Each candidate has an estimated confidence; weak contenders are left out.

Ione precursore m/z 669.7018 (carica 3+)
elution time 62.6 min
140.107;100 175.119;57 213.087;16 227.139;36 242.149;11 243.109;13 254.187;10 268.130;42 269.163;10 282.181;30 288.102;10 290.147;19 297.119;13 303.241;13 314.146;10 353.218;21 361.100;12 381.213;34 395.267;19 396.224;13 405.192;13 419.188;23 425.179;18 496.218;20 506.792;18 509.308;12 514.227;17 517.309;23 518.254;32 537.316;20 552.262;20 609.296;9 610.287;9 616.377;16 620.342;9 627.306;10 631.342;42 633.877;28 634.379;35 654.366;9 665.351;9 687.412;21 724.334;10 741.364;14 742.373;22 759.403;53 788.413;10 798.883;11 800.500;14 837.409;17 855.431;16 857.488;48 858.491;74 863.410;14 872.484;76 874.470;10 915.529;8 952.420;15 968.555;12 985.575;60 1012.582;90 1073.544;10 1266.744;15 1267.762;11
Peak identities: {"y1 +R": 175.12, "y2 +D": 290.15, "y3 +E": 419.19, "y4 +V": 518.25, "y5 +L": 631.34, "y6 +Q": 759.40, "y7 +L": 872.48, "y8 +L": 985.58, "y10 +PK(prop)": 1266.74, "y10++": 633.88, "b5": 514.23, "b6 +I": 627.31, "y6-NH3": 742.37, "b3-H2O": 297.12, "b4-H2O": 425.18, "b5-H2O": 496.22, "b6-H2O": 609.30, "b6-NH3": 610.29, "b7-NH3": 724.33, "int ANQ": 314.15, "int PK(prop)L": 395.27, "int NPK(prop)": 396.22, "int INPK(prop)": 509.31, "y10++ iso1": 634.38}
Proposed peptide: EANQAINPK(prop)LLQLVEDR 0.90
Modified residues: propionylation on K9
Chemical formula: C87H147N25O29
Precursor error: +1.9 ppm
Explained intensity: 41%
Bond coverage: 11 of 16
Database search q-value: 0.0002
Protein match: Probable ATP-dependent RNA helicase DDX5 (DDX5, P17844)
Residues: 462-478
Taxon: Homo sapiens
Order not fixed by the main ion series: E1-A5, P8-K9

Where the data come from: Taxon: Homo sapiens. Conditions of this sample: strain: U2OS; material: cells (histone gel bands from total extract). Protease for the digest: trypsin. Instrument = Q Exactive HF; fragmentation = HCD.